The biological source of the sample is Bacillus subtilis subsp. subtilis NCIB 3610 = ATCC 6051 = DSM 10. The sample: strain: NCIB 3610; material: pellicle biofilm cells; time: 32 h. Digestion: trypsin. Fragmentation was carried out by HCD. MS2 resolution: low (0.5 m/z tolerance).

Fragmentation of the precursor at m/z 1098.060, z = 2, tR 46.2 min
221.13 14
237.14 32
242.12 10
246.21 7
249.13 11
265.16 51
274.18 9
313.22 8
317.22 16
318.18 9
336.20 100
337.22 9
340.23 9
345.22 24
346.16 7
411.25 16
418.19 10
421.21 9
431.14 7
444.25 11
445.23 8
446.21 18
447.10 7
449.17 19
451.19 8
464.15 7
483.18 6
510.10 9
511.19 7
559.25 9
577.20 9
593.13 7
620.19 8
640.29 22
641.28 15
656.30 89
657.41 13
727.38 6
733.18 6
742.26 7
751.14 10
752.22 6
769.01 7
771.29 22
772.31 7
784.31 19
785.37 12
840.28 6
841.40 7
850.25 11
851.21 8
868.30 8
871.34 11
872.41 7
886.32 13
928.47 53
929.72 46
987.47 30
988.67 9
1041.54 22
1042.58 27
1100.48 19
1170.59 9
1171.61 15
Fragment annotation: 246.21 -> y2, 317.22 -> y3, 446.21 -> y4, 656.30 -> y6, 771.29 -> y7, 886.32 -> y8, 987.47 -> y9, 1100.48 -> y10, 265.16 -> b2, 336.20 -> b3, 449.17 -> b4, 577.20 -> b5, 868.30 -> y8-H2O, 431.14 -> b4-H2O, 237.14 -> a2, 421.21 -> a4, 559.25 -> y5 or b5-H2O, 447.10 -> y4+i, 657.41 -> y6+i, 772.31 -> y7+i, 988.67 -> y9+i
Proposed sequence: TYALQSGSSVTLTDDPIEAVK
Assignment confidence: confident
Modified residues: none; Calculated mass: 2194.1005 Da; Cleavages seen: 12 of 20; Observed mass: 2194.105 Da; Order not shown by the fragments: T1-Y2, S6-T11, P16-I17, V20-K21